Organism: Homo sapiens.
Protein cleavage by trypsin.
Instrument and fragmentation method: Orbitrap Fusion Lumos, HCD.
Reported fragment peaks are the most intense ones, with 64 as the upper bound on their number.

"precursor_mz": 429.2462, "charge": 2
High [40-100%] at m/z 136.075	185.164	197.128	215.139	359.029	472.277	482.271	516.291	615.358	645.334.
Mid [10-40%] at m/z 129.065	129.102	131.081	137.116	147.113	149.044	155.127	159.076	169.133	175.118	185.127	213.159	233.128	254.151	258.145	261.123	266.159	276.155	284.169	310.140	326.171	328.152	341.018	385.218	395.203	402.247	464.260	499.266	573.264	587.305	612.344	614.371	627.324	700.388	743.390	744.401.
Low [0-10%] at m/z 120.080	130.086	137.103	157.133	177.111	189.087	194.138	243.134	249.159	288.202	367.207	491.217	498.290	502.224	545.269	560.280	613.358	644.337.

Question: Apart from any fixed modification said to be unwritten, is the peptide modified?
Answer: Yes, report a heavy SILAC label on K7.

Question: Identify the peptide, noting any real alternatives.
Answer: IVYPTEK(+8) (very high)

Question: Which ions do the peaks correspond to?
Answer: 155.13 (y1), 284.17 (y2), 385.22 (y3), 482.27 (y4), 645.33 (y5), 744.40 (y6), 213.16 (b2), 137.12 (y1-H2O), 266.16 (y2-H2O), 367.21 (y3-H2O), 464.26 (y4-H2O), 233.13 (y4-NH3^2+), 627.32 (y5-H2O), 185.16 (a2), 310.14 (internal PTE-H2O), 328.15 (internal PTE), 491.22 (internal YPTE), 136.08 (Y immonium)

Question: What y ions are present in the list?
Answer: y1, y2, y3, y4, y5 and y6.

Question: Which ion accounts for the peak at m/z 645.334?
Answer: m/z 645.334 is assigned as y5, that is, the last 5 residues (YPTEK), charge 1+.

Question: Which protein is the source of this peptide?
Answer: LIM and SH3 domain protein 1 (LASP1, Q14847), residues 11 to 17.

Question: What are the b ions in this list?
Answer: b2.